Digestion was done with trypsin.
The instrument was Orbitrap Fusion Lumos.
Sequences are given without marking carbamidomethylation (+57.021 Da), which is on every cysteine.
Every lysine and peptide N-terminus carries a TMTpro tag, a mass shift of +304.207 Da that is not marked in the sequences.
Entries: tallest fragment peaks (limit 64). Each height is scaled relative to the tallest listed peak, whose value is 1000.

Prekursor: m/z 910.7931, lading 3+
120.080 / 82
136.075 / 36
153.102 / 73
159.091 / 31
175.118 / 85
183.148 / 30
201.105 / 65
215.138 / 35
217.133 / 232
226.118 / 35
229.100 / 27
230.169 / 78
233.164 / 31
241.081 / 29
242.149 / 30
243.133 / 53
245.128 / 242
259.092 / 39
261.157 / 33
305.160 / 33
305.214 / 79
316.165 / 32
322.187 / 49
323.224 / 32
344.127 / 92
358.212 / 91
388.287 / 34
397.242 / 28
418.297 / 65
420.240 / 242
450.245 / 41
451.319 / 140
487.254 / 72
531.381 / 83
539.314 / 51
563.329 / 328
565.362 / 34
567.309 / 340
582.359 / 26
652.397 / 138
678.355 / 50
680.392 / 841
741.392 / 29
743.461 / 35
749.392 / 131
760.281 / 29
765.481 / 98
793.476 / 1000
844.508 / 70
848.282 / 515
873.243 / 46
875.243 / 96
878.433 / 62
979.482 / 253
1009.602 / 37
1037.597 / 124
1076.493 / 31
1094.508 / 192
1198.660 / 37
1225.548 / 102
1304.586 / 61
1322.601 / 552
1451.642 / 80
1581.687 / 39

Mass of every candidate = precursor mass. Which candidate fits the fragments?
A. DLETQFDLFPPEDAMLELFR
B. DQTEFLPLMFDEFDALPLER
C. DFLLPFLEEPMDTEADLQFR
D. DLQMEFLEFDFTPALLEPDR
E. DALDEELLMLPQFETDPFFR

The peptide is DFLLPFLEEPMDTEADLQFR (C). Matched b and y fragment ions: 3 for A, 2 for B, 17 for C, 2 for D and 3 for E.

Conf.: 99%
Identified fragments:
- y1, 175.118
- y2, 322.187
- y3, 450.245
- y4, 563.329
- y5, 678.355
- y6, 749.392
- y7, 878.433
- y8, 979.482
- y9, 1094.508
- y10, 1225.548
- y11, 1322.601
- y12, 1451.642
- b1, 420.240
- b2, 567.309
- b3, 680.392
- b4, 793.476
- b6, 1037.597
- y2-17, 305.160
- y9-18, 1076.493
- y11-18, 1304.586
- a2, 539.314
- a3, 652.397
- a4, 765.481
- a6, 1009.602
- int. PM-28, 201.105
- int. LE-28, 215.138
- int. PF-28, 217.133
- int. PM, 229.100
- int. FL-28, 233.164
- int. EE-18, 241.081
- int. LQ, 242.149
- int. LE, 243.133
- int. PF, 245.128
- int. EE, 259.092
- int. FL, 261.157
- int. PMD, 344.127
- int. LPF, 358.212
- int. PFLE, 487.254
- imm F, 120.080
- cleaved tag, 305.214